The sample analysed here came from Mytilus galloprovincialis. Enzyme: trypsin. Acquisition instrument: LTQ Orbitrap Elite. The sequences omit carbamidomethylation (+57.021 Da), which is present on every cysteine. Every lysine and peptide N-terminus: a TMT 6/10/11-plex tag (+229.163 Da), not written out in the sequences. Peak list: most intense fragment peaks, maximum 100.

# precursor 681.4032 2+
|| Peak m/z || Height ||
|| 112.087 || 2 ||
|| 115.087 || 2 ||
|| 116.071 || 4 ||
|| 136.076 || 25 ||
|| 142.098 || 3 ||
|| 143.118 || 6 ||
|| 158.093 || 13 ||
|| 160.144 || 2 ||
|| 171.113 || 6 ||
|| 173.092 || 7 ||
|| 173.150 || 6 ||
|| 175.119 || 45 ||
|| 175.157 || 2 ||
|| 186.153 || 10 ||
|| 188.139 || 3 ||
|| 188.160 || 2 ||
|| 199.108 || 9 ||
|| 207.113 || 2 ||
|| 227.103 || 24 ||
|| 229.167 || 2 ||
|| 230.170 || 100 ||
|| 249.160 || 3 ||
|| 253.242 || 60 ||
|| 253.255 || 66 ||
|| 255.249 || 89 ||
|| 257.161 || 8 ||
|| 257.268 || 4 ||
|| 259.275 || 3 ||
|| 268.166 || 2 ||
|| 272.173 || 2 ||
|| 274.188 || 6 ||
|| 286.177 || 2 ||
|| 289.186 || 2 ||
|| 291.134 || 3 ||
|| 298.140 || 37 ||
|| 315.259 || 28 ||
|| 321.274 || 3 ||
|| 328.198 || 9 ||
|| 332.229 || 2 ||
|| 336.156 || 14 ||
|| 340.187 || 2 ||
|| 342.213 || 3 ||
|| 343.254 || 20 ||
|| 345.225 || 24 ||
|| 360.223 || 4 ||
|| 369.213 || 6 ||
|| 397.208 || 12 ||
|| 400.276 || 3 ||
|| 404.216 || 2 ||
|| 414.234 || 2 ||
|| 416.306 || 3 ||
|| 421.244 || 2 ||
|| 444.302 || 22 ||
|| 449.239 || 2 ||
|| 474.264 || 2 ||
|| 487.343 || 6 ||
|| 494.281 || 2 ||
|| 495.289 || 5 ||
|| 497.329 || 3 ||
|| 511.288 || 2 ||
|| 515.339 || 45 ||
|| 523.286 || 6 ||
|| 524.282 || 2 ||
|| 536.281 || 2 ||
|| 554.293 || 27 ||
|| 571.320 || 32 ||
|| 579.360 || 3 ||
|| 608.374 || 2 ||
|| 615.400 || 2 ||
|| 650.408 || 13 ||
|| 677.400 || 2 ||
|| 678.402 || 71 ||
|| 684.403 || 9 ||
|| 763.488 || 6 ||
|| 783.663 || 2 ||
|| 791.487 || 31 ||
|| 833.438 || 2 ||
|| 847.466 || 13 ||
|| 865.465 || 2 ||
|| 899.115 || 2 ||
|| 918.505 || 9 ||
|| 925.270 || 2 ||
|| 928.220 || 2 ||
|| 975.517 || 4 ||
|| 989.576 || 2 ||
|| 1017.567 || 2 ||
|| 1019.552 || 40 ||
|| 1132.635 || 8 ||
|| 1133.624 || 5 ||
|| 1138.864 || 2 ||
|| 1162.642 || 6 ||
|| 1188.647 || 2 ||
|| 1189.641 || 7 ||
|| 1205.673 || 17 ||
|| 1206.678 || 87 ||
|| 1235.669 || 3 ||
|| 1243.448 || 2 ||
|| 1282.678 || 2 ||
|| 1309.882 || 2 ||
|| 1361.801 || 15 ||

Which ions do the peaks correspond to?
y1 at 175.12, y2 at 274.19, y3 at 345.23, y4 at 474.26, y5 at 571.32, y6 at 684.40, y7 at 847.47, y8 at 918.51, y9 at 1019.55, b1 at 343.25, b2 at 444.30, b3 at 515.34, b4 at 678.40, b5 at 791.49, y1-NH3 at 158.09, y2-NH3 at 257.16, y3-NH3 at 328.20, y5-NH3 at 554.29, b3-H2O at 497.33, a1 at 315.26, a2 at 416.31, a3 at 487.34, a4 at 650.41, a5 at 763.49, prec at 1361.80, int. PEA at 298.14, int. TAY at 336.16, int. IPE at 340.19, int. PEAV at 397.21, int. TAYI at 449.24, imm(R-NH3) at 112.09, imm(Y) at 136.08, cleaved tag at 230.17

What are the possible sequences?
ITAYIPEAVR
Confidence in the match: 99%

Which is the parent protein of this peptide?
Vitellogenin (MGAL_10B083961, A0A8B6F3S5), residues 618 to 627.

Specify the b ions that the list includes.
b1, b2, b3, b4 and b5.